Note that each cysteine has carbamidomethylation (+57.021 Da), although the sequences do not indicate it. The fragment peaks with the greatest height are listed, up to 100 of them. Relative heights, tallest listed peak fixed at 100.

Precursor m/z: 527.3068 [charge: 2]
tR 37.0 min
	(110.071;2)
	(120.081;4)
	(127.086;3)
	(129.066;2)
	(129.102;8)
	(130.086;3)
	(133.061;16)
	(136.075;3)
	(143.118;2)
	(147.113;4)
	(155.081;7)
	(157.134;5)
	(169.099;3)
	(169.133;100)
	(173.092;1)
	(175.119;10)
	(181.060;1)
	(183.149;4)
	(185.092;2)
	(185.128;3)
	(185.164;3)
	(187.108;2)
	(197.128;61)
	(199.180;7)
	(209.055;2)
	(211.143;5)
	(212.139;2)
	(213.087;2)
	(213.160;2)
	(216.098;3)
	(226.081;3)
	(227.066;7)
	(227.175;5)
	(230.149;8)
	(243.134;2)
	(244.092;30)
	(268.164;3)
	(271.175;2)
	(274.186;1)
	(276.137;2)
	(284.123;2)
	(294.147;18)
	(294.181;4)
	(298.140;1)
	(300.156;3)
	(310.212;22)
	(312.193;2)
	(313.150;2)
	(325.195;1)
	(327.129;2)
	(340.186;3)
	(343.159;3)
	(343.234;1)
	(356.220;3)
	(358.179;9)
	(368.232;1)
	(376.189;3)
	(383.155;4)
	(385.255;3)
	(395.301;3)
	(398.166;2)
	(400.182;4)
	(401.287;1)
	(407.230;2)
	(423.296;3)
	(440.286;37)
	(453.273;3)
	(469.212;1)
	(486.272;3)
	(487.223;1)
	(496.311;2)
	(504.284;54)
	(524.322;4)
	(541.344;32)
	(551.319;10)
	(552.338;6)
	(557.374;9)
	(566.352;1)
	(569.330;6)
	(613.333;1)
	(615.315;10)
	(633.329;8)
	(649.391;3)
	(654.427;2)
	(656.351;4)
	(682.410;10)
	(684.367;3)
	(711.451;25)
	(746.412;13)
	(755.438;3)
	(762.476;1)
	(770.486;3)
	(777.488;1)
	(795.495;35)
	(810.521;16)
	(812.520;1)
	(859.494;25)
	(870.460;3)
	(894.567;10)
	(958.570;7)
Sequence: DQVGIPAVVR
Probability: 99%
Alternatives: none
PTMs: none
Calculated monoisotopic mass: 1052.5978 Da
Matched intensity: 19%
Backbone bonds with an ion: 6 of 9
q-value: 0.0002
Neutral mass: 1052.599 Da
Residues whose order the peaks leave open: D1-Q2, P6-V8
Interpreted peaks: 175.119 [y1] | 216.098 [a2] | 226.081 [b2-H2O] | 227.066 [b2-NH3] | 244.092 [b2] | 271.175 [y5++] | 274.186 [y2] | 343.159 [b3] | 383.155 [b4-NH3] | 400.182 [b4] | 524.322 [y5-NH3] | 541.344 [y5] | 654.427 [y6] | 711.451 [y7] | 810.521 [y8]

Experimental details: Digestion was done with trypsin. Fragmentation was carried out by HCD, with Q Exactive as the instrument.